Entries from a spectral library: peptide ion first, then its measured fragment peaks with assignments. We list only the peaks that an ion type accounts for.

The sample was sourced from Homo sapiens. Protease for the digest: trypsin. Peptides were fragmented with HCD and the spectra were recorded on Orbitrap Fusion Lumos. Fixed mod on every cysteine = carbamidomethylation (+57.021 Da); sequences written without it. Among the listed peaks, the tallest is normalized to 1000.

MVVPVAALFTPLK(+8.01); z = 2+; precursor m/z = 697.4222
	120.081 = 39 Imm-F
	155.127 = 23 y1
	169.134 = 201 VP-CO internal
	185.128 = 14 AL internal
	197.129 = 164 VP internal
	203.122 = 565 a2
	231.117 = 696 b2
	268.167 = 76 PVA internal
	296.196 = 23 VVP internal
	330.186 = 94 b3
	339.204 = 102 PVAA internal
	365.266 = 129 y3
	452.289 = 63 PVAAL internal
	466.314 = 93 y4
	532.836 = 247 y10²⁺
	582.369 = 44 y11²⁺
	595.373 = 17 y5-H2O
	599.357 = 60 PVAALF internal
	613.382 = 89 y5
	726.467 = 81 y6
	797.504 = 156 y7
	868.540 = 434 y8
	967.610 = 137 y9
	1046.652 = 37 y10-H2O
	1064.662 = 1000 y10
	1163.730 = 121 y11
	1262.810 = 18 y12
Match confidence: 99%

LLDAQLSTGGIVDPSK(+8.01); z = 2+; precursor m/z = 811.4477
	159.077 = 48 TG internal
	185.093 = 31 PS internal
	187.072 = 74 DA internal
	199.181 = 370 a2
	200.103 = 67 AQ internal
	213.087 = 35 DP internal
	227.176 = 172 b2
	229.119 = 35 LD internal
	242.156 = 76 y2
	300.157 = 79 LDA internal
	313.189 = 51 AQL internal
	315.131 = 199 DAQ internal
	321.202 = 39 y3-H2O
	339.213 = 638 y3
	342.204 = 369 b3
	385.247 = 48 a4
	413.242 = 132 b4
	428.215 = 250 LDAQ internal
	454.241 = 249 y4
	513.305 = 35 a5
	523.290 = 32 b5-H2O
	524.275 = 59 b5-NH3
	541.300 = 188 b5
	553.309 = 141 y5
	654.383 = 83 b6
	666.392 = 37 y6
	723.418 = 113 y7
	780.436 = 266 y8
	881.482 = 290 y9
	950.505 = 53 y10-H2O
	968.516 = 1000 y10
	1063.584 = 35 y11-H2O
	1081.601 = 673 y11
	1191.641 = 49 y12-H2O
	1192.632 = 132 y12-NH3
	1209.658 = 215 y12
	1280.694 = 132 y13
	1378.701 = 46 y14-NH3
	1395.722 = 325 y14
Match confidence: 99%

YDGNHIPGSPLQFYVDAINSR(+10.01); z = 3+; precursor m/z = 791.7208
	120.081 = 354 Imm-F
	136.075 = 531 Imm-Y
	183.149 = 187 IP-CO internal
	185.128 = 115 y1
	211.144 = 180 IP internal
	228.135 = 115 IN internal
	242.113 = 128 PGS internal
	279.098 = 121 b2
	339.204 = 159 PLQ internal
	386.201 = 117 y3
	499.286 = 138 y4
	519.737 = 147 b10²⁺
	570.326 = 560 y5
	580.308 = 117 PGSPLQ internal
	587.218 = 187 b5
	640.309 = 266 b12²⁺
	659.357 = 119 y11-H2O²⁺
	667.333 = 124 y6-H2O
	672.309 = 165 a6
	685.351 = 1000 y6
	700.309 = 664 b6
	713.836 = 117 b13²⁺
	784.420 = 908 y7
	923.407 = 211 b9-H2O
	941.416 = 364 b9
	947.485 = 868 y8
	1094.550 = 836 y9
	1151.545 = 164 b11
	1205.575 = 145 y10-NH3
	1222.615 = 292 y10
	1279.626 = 223 b12
Match confidence: 99%